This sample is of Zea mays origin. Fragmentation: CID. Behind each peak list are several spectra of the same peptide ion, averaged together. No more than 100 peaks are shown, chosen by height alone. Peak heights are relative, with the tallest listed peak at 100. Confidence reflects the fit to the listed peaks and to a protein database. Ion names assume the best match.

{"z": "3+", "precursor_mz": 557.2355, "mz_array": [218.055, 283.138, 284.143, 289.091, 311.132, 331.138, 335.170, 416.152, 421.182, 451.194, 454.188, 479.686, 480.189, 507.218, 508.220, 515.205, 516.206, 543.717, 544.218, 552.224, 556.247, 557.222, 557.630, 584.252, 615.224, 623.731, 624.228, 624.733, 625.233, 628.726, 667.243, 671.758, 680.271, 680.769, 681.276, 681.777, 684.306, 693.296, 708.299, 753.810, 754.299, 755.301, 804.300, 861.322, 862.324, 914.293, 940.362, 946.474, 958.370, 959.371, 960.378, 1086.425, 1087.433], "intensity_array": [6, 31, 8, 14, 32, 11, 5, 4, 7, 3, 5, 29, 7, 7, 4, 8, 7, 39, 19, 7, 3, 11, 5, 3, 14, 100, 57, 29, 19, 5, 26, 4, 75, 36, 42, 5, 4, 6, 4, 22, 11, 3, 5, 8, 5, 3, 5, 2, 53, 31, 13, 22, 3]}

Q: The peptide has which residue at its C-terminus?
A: Lysine, written K.

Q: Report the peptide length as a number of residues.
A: 15 residues long.

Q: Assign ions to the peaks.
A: 335.170 is y3 +GMK | 507.218 is y5 +GN[+0.9840] | 667.243 is y6 +C[+57.0215] | 804.300 is y7 +H | 861.322 is y8 +G | 958.370 is y9 +P | 479.686 is y9^2 | 515.205 is y10^2 +A | 1086.425 is y11 +G | 543.717 is y11^2 | 623.731 is y12^2 +C[+57.0215] | 416.152 is y12^3 | 680.271 is y13^2 +I | 753.810 is y14^2 +F | 311.132 is b2 +YF | 584.252 is b4 +IC[+57.0215] | 615.224 is y12-NH3^2 | 671.758 is y13-NH3^2 | 283.138 is a2 | 556.247 is a4 | 557.222 is parent^3 | 218.055 is C[+57.0215]G internal | 289.091 is C[+57.0215]GA internal | 331.138 is IC[+57.0215]G internal | 421.182 is FIC[+57.0215] internal | 284.143 is a2 M+1 | 480.189 is y9^2 M+1 | 508.220 is y5 M+1 | 544.218 is y11^2 M+1 | 624.228 is y12^2 M+1 | 624.733 is y12^2 M+2 | 625.233 is y12^2 M+3 | 680.769 is y13^2 M+1 | 681.276 is y13^2 M+2 | 681.777 is y13^2 M+3 | 754.299 is y14^2 M+1 | 862.324 is y8 M+1 | 959.371 is y9 M+1 | 960.378 is y9 M+2 | 1087.433 is y11 M+1

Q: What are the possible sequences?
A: YFIC[+57.0215]GAPGHC[+57.0215]GN[+0.9840]GMK - 0.99